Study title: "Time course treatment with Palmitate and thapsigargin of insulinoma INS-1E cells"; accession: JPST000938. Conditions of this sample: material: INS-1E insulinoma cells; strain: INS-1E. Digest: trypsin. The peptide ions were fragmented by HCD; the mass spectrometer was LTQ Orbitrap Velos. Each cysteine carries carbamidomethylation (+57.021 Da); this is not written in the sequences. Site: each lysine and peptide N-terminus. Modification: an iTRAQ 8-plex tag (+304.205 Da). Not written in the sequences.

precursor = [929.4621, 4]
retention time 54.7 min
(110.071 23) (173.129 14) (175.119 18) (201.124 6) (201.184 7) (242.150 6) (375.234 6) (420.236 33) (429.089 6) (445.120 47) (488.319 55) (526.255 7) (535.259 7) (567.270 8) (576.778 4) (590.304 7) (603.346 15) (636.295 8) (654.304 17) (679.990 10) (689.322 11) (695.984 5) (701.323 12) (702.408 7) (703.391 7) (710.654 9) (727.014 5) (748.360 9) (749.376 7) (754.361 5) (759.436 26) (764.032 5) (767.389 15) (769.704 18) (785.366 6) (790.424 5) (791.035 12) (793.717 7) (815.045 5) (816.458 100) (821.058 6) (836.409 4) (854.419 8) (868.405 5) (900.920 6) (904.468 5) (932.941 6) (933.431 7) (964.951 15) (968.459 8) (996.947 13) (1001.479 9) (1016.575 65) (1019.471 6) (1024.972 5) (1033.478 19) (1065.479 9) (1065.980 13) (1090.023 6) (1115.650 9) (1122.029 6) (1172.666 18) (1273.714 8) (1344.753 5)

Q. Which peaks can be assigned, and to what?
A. 175.119: y(1); 375.234: y(3); 488.319: y(4); 603.346: y(5); 702.408: y(6); 759.436: y(7); 816.458: y(8); 1016.575: y(10); 1115.650: y(11); 1172.666: y(12); 1273.714: y(13); 1344.753: y(14); 420.236: b(1); 567.270: b(2); 654.304: b(3); 767.389: b(4); 854.419: b(5); 968.459: b(6); 996.947: b(14)^2+; 1065.479: b(15)^2+; 710.654: b(15)^3+; 1122.029: b(16)^2+; 748.360: b(16)^3+; 791.035: b(17)^3+; 590.304: b(3)-CH4SO; 636.295: b(3)-H2O; 703.391: b(4)-CH4SO; 749.376: b(4)-H2O; 790.424: b(5)-CH4SO; 836.409: b(5)-H2O; 904.468: b(6)-CH4SO; 173.129: internal SI-CO; 201.124: internal SI; 242.150: internal LQ; 110.071: immonium H; 1065.980: b(15)^2+ isotope

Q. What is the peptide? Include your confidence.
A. DM[Oxidation]SISNTTM[Oxidation]DEFRQHLQATGVSLGGVDLTVR
Reliability: 99%

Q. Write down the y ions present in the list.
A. y1, y3, y4, y5, y6, y7, y8, y10, y11, y12, y13 and y14.

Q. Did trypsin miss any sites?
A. 1 skipped, after R13.

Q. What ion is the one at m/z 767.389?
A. Peak m/z 767.389 -> b(4): the first 4 residues (DMSI), charge 1+.

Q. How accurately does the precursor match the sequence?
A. m/z (calc) = 929.4647; error = -2.8 ppm.